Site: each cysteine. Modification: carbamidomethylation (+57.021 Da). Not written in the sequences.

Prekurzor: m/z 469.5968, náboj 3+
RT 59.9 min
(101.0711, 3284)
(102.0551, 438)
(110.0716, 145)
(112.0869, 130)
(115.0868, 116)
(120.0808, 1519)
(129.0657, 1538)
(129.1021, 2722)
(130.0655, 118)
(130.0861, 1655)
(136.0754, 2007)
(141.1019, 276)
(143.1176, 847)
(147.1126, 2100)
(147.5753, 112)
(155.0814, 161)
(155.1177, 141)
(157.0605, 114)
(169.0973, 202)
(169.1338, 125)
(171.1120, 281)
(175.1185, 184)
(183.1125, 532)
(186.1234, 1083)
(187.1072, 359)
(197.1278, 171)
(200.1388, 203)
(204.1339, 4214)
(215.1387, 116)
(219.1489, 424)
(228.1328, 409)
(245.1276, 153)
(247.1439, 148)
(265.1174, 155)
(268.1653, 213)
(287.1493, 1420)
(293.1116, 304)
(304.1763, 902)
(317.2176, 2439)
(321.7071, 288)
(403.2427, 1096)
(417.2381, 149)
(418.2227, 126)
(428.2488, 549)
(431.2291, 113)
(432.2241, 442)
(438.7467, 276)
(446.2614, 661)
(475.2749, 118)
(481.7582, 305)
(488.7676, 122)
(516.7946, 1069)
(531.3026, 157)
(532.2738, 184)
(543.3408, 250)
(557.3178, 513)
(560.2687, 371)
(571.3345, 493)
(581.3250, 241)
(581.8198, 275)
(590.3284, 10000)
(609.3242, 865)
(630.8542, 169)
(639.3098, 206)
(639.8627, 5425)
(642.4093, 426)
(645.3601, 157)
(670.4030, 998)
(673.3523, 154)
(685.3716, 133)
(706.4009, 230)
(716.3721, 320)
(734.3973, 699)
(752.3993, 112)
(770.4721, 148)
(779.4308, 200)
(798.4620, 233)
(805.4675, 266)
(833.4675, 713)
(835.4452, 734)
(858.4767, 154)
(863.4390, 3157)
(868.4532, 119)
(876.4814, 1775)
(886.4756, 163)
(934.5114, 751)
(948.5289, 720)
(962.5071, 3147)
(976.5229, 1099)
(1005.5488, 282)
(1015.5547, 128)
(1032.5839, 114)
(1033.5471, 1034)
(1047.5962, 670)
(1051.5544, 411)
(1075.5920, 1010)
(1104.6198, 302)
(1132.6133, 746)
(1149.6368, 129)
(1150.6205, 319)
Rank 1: GAVFRPGLYELGK
Assignment confidence: 99%
Molecular formula: C66H103N17O17 | Calculated monoisotopic mass: 1405.7718 Da | Intensity explained: 67% | Bonds covered: 11 of 12 | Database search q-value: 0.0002 | From protein: Putative polysaccharide biosynthesis protein (PBR_2420, D8DUM1) | Protein's organism: Segatella baroniae | Observed mass: 1405.769 Da
What each peak is:
101.07: a2
102.06: E immonium
112.09: R-NH3 immonium
120.08: F immonium
129.07: b2
129.10: y1-H2O
130.09: y1-NH3
136.08: Y immonium
143.12: int. AV-CO
147.11: y1
155.08: int. PG
171.11: int. AV
186.12: y2-H2O
187.11: y2-NH3
200.14: a3
204.13: y2
219.15: int. VF-CO
228.13: b3
247.14: int. VF
265.12: int. YE-CO
268.17: int. PGL
293.11: int. YE
304.18: int. FR
317.22: y3
403.24: int. VFR
428.25: y4-H2O
431.23: int. PGLY
438.75: y8++
446.26: y4
516.79: y9++
531.30: b5
560.27: int. PGLYE
581.33: y10-H2O++
581.82: y10-NH3++
590.33: y10++
609.32: y5
630.85: y11-H2O++
639.86: y11++
673.35: int. PGLYEL
685.37: b7
779.43: y7
798.46: b8
858.48: y8-H2O
876.48: y8
1015.55: y9-NH3
1032.58: y9

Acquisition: Sample source (organism): Segatella baroniae B14. Sample details: strain: B14; material: cells; medium: M2-B. The peptides come from proteins digested with trypsin. Note that the data were acquired on Q Exactive HF with HCD fragmentation.